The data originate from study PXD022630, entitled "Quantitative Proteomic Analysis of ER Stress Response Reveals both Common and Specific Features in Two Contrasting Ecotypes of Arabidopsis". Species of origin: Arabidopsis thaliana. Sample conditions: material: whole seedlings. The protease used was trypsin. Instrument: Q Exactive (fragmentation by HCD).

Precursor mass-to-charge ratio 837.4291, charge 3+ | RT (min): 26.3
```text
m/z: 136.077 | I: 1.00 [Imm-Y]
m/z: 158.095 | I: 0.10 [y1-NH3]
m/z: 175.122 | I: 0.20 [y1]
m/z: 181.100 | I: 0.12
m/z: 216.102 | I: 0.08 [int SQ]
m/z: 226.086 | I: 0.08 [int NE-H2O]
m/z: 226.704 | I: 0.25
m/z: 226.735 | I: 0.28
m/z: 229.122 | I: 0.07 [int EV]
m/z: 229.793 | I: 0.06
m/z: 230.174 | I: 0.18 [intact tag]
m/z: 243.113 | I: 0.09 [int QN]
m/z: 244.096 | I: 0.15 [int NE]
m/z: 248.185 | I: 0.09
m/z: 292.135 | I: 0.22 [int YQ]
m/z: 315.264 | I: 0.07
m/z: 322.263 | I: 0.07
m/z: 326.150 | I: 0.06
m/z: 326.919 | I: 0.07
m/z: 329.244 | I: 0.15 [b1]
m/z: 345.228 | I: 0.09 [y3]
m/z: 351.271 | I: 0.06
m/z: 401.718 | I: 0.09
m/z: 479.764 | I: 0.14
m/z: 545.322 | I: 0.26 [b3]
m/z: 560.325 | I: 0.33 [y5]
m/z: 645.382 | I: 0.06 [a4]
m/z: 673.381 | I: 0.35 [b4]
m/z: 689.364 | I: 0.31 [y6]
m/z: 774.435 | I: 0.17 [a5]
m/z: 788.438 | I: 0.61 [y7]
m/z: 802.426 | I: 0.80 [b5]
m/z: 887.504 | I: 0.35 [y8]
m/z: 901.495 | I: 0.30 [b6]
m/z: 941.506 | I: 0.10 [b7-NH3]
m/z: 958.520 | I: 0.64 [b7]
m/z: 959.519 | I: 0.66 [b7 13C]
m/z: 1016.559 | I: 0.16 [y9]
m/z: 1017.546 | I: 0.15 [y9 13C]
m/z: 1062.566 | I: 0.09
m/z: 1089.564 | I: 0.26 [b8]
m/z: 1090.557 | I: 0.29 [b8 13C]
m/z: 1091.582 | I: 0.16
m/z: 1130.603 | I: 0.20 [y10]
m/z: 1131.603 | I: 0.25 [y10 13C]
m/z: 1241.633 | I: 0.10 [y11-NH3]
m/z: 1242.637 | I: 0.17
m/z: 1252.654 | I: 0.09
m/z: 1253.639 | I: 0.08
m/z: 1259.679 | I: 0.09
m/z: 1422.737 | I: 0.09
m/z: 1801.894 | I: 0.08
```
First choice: (tmt)-VSEQEVGMYQNEVVESQGIR [0.99]
Calculated monoisotopic mass: 2509.2322 Da
Precursor error: +13.3 ppm
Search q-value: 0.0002
Neutral mass: 2509.265 Da
Residues the ladder does not order: S2-E3, Y9-Q10, S16-Q17, G18-I19